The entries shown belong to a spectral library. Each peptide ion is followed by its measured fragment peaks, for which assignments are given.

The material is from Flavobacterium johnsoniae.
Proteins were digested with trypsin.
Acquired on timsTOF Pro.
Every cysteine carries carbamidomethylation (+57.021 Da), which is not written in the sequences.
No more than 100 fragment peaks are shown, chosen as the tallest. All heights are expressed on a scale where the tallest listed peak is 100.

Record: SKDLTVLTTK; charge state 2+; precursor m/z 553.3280
216.133 9 b2
228.133 5
249.156 4
297.198 5
331.161 9 b3
333.503 4
343.193 3
344.241 6
349.026 5
349.209 17 y3
349.790 3
353.609 3
384.143 4
386.209 6
407.744 7
411.223 6
417.250 22
432.199 3
437.201 5
444.240 12 b4
447.834 4
453.289 8
457.289 5
462.298 5 y4
470.299 5
476.276 5
480.231 6
492.274 9
500.791 10
506.228 6
509.808 7 y9++
510.323 5
510.813 11
514.236 2
518.280 2
520.764 6
524.307 5
527.278 8 b5-H2O
530.325 5
542.320 5
544.317 9 precursor-H2O++
544.820 20 precursor-NH3++
545.330 6
547.299 5
549.301 6
550.300 9
556.282 5
561.357 8 y5
566.336 4
598.344 7
598.363 6
602.278 5
604.367 22
605.270 9
606.377 5
610.318 4
612.385 6
626.356 6 b6-H2O
627.168 3
640.367 7
645.402 11
662.412 25 y6
664.778 3
673.372 6
698.331 5
703.445 18
704.440 12
708.866 3
709.309 4
711.431 3
719.402 2
720.409 6
747.404 6
757.477 9 y7-H2O
758.397 1
769.351 8
769.439 2
775.491 39 y7
778.629 3
798.465 4
813.495 13
814.456 9
815.482 6
829.487 5
831.492 42
848.513 5
858.491 4 b8
860.483 7
872.513 4 y8-H2O
887.489 5
890.513 68 y8
892.723 6
893.532 5
894.536 6
959.550 5 b9
961.520 7
962.414 5
994.560 4
995.609 6
1106.646 100
Reliability: very high

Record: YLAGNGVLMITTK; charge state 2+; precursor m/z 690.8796
201.091 13
217.135 7
221.130 8
248.157 13 y2
250.163 19
270.112 11
277.155 29 b2
300.126 5
312.155 7
328.200 6
328.209 5
341.181 9
343.202 10
348.180 9
348.191 10 b3
349.197 19
355.177 6
368.198 7
371.197 8
378.131 15
383.175 8
393.196 9
457.726 10
462.295 13 y4
491.210 5
491.262 7 a5
502.274 14
503.247 6
509.275 9
517.207 6
519.261 7 b5
527.315 11
531.259 13
543.243 7
559.252 19 b6-NH3
564.307 7
577.763 11
579.275 7
590.811 8
593.335 23 y5
597.295 9
618.269 7
621.822 9
624.296 8
634.319 8
639.342 7
641.273 8
649.362 5
653.355 5
659.868 6
661.304 8
668.327 6
673.869 9
674.394 10
675.342 9 b7
675.387 5
678.868 6
682.376 11 precursor-NH3++
683.348 11
685.391 7
706.420 10 y6
707.418 18
710.342 7
711.402 7
737.463 15
739.468 6
744.372 6
771.413 8 b8-NH3
778.337 10
786.308 7
787.466 15 y7-H2O
789.359 6
805.488 24 y7
806.396 6
839.450 6
862.505 36 y8
864.505 9
866.521 14
869.476 6
870.480 7
890.476 17
890.499 10
912.480 6
921.476 7
939.422 6
941.507 13
948.430 7
968.527 8
976.547 24 y9
994.575 6
1025.570 5
1033.568 59 y10
1040.507 7
1065.568 6
1104.617 100 y11
1153.520 6
1158.665 7
1172.491 6
1217.667 6
1284.662 6
Reliability: very high

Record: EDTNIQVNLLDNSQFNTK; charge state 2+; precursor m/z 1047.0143
304.103 2
329.179 2 int(TNI)
362.203 6 y3
364.213 2
370.243 1
415.192 1
422.210 1
442.152 2 b4-H2O
443.141 3 b4-NH3
443.178 1
460.166 5 b4
479.235 1
499.226 2
502.277 1
509.281 3 y4
510.273 2
545.256 6 a5
549.257 1
555.234 3 b5-H2O
555.252 1
557.239 2
571.201 2
573.253 7 b5
595.327 1
602.391 1
621.281 2
622.256 1
637.333 1 y5
639.266 1
654.343 1
655.320 1
666.278 1
682.392 2
701.303 9 b6
701.327 3
705.396 1
724.359 4 y6
731.228 1
760.251 1
769.413 2
781.800 1
782.370 2 b7-H2O
784.384 1
785.342 2
792.414 2
800.373 3 b7
801.396 3
809.411 2
817.441 2 y14++
819.226 1
838.400 2 y7
838.414 5
870.452 2
879.501 1
888.333 1
891.919 3
896.417 1 b8-H2O
905.357 2
914.414 2 b8
933.479 1
953.435 8 y8
958.429 1
971.908 2
974.912 3
981.429 1
987.491 1
1002.415 1
1010.478 2 b9-NH3
1015.992 2
1021.466 2
1024.454 1
1027.517 4 b9
1029.509 2
1062.474 1
1066.508 2 y9
1067.518 6
1092.946 2
1093.527 2
1111.477 1
1141.580 1
1159.573 2
1180.715 1
1256.631 1
1273.709 1
1276.621 1 y11-NH3
1277.649 2
1293.645 4 y11
1294.648 5 y11 13C
1345.720 1
1430.620 2
2074.989 18
2091.923 20
2093.032 100
2096.948 7
Reliability: very high